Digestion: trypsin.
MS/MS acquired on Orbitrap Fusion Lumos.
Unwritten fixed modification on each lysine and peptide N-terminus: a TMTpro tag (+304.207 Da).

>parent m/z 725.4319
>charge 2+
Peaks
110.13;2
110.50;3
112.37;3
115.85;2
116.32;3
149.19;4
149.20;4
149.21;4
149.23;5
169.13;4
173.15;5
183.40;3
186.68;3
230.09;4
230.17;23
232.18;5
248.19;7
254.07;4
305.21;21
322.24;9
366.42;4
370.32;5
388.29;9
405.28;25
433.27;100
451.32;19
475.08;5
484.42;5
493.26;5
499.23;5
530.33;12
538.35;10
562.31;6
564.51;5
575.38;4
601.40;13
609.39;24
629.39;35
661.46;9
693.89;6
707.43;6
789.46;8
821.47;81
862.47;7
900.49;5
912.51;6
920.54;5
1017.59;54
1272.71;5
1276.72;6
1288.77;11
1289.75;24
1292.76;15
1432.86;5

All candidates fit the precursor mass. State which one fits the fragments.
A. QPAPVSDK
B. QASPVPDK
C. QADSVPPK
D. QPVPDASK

Answer: D

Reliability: 0.98
Explained peaks:
* 305.21 = cleaved tag
* 405.28 = a1+
* 433.27 = b1+
* 451.32 = y1+
* 530.33 = b2+
* 538.35 = y2+
* 601.40 = a3+
* 609.39 = y3+
* 629.39 = b3+
* 821.47 = y5+
* 912.51 = b6+
* 920.54 = y6+
* 1017.59 = y7+